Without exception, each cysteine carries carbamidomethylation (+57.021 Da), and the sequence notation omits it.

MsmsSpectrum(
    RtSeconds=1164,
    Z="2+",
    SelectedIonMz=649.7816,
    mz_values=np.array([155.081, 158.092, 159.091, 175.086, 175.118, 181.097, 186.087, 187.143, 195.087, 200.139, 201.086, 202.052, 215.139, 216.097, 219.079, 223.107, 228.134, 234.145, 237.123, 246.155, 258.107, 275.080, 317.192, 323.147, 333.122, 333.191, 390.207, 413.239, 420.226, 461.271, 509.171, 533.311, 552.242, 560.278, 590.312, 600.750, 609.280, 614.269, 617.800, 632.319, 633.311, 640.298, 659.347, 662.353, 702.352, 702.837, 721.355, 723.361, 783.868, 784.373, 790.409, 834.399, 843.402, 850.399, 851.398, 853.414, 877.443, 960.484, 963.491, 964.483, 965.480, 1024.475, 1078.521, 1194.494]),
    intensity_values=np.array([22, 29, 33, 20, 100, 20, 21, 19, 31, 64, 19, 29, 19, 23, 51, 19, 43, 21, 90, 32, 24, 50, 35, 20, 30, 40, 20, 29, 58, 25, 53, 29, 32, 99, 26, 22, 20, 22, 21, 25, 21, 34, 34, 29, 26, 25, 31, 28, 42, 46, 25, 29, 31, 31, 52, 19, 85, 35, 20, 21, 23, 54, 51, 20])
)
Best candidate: NCM(ox)SQELSWK
Reliability: near certain
Chemical formula: C53H83N15O19S2
Error: +4.3 ppm
Intensity explained: 20%
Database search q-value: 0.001
Neutral mass: 1297.549 Da
Order not fixed by the main ion series: N1-C2, W9-K10
Ion assignments:
159.09 imm(W)
275.08 b2
333.19 y2
420.23 y3
533.31 y4
662.35 y5
790.41 y6
877.44 y7
960.48 y8-CH4SO
1024.48 y8

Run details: The sample was taken from Nicotiana benthamiana. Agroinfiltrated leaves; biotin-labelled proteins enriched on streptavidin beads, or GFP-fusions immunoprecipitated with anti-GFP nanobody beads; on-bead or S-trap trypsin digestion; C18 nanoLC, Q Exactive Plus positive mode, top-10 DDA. Recorded for this sample: material: leaf; treatment: biotin labelling; time: 2 h; extract: streptavidin enrichment of biotinylated proteins. For digestion, trypsin was used. Fragment ions were generated by HCD.